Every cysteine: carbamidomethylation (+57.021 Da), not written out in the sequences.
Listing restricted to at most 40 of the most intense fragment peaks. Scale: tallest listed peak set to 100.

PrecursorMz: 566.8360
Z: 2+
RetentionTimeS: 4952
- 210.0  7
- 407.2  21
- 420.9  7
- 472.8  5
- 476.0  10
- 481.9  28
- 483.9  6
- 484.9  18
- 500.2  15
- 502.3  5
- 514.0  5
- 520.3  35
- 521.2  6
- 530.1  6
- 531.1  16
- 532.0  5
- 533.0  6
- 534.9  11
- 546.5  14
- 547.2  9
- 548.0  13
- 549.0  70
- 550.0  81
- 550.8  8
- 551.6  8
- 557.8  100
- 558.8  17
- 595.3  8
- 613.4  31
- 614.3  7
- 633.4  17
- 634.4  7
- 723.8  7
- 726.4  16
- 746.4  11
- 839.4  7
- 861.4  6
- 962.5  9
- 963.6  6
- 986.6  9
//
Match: GLTDLLLIM(ox)K (confidence 0.99)
Modifications: oxidation on M9 | Molecular formula: C51H93N11O15S | Backbone bonds with an ion: 8 of 9 | Stretches of unproven order: G1-L2
Ion assignments:
| m/z | ion |
|---|---|
| 407.2 | y3 +IM(ox)K |
| 520.3 | y4 +L |
| 633.4 | y5 +L |
| 746.4 | y6 +L |
| 861.4 | y7 +D |
| 962.5 | y8 +T |
| 481.9 | y8++ |
| 500.2 | b5 |
| 613.4 | b6 +L |
| 726.4 | b7 +L |
| 839.4 | b8 +I |
| 986.6 | b9 +M(ox) |
| 502.3 | y4-H2O |
| 472.8 | y8-H2O++ |
| 595.3 | b6-H2O |
| 557.8 | parent-H2O++ |
| 521.2 | y4 13C |
| 614.3 | b6 13C |
| 634.4 | y5 13C |
| 963.6 | y8 13C |

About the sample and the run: Protease for the digest: trypsin. Ion dissociation was performed by CID. The fragment scans are low resolution (about ±0.5 m/z).